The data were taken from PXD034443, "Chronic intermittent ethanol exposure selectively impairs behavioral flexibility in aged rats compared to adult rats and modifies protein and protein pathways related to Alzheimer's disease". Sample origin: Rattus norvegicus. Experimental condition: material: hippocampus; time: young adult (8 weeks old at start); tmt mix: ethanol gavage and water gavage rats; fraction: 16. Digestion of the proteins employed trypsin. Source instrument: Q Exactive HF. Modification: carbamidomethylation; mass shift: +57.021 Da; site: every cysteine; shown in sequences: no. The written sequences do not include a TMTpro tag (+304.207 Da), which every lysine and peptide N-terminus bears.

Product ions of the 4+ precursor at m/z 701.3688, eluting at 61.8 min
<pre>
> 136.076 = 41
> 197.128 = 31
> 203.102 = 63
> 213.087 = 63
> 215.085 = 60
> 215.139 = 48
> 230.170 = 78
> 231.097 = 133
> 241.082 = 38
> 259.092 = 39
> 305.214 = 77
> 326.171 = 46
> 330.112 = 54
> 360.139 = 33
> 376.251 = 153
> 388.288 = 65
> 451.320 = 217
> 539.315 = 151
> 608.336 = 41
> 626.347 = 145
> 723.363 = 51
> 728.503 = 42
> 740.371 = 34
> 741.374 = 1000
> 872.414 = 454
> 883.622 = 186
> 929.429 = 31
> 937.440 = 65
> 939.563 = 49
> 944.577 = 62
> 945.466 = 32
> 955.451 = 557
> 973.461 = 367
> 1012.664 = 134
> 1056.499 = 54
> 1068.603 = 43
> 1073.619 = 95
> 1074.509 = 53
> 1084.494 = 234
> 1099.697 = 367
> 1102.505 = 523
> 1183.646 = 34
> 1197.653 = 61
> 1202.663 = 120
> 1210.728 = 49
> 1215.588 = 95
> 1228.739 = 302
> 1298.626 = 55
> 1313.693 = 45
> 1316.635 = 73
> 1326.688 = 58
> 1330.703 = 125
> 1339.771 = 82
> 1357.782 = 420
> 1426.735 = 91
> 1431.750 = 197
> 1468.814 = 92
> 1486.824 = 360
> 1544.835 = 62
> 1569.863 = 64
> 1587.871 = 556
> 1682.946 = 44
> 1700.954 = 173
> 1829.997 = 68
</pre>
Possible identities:
1. AYSDMTELTEEESEKK	very high
Calculated mass: 2801.4462 Da; Precursor error: -0.1 ppm; Share of listed intensity explained: 83%; Cleavages seen: 15 of 15; Protein match: Regulator of microtubule dynamics protein 3 (Rmdn3, Q66H15); Taxon: Rattus norvegicus; Precursor neutral mass: 2801.446 Da
Annotation:
<pre>
> 136.076 = 41 immonium Y
> 197.128 = 31 LT-18 internal
> 203.102 = 63 TE-28 internal
> 213.087 = 63 TE-18 internal
> 215.085 = 60 ?
> 215.139 = 48 LT internal
> 230.170 = 78 ?
> 231.097 = 133 TE internal
> 241.082 = 38 EE-18 internal
> 259.092 = 39 EE internal
> 305.214 = 77 whole tag
> 326.171 = 46 ?
> 330.112 = 54 ?
> 360.139 = 33 TEE internal
> 376.251 = 153 b(1)
> 388.288 = 65 ?
> 451.320 = 217 y(1)
> 539.315 = 151 b(2)
> 608.336 = 41 b(3)-18
> 626.347 = 145 b(3)
> 723.363 = 51 b(4)-18
> 728.503 = 42 ?
> 740.371 = 34 ?
> 741.374 = 1000 b(4)
> 872.414 = 454 b(5)
> 883.622 = 186 y(2)
> 929.429 = 31 ?
> 937.440 = 65 ?
> 939.563 = 49 ?
> 944.577 = 62 ?
> 945.466 = 32 a(6)
> 955.451 = 557 b(6)-18
> 973.461 = 367 b(6)
> 1012.664 = 134 y(3)
> 1056.499 = 54 ?
> 1068.603 = 43 ?
> 1073.619 = 95 ?
> 1074.509 = 53 a(7)
> 1084.494 = 234 b(7)-18
> 1099.697 = 367 y(4)
> 1102.505 = 523 b(7)
> 1183.646 = 34 ?
> 1197.653 = 61 ?
> 1202.663 = 120 ?
> 1210.728 = 49 y(5)-18
> 1215.588 = 95 b(8)
> 1228.739 = 302 y(5)
> 1298.626 = 55 b(9)-18
> 1313.693 = 45 ?
> 1316.635 = 73 b(9)
> 1326.688 = 58 ?
> 1330.703 = 125 ?
> 1339.771 = 82 y(6)-18
> 1357.782 = 420 y(6)
> 1426.735 = 91 ?
> 1431.750 = 197 ?
> 1468.814 = 92 y(7)-18
> 1486.824 = 360 y(7)
> 1544.835 = 62 ?
> 1569.863 = 64 y(8)-18
> 1587.871 = 556 y(8)
> 1682.946 = 44 y(9)-18
> 1700.954 = 173 y(9)
> 1829.997 = 68 y(10)
</pre>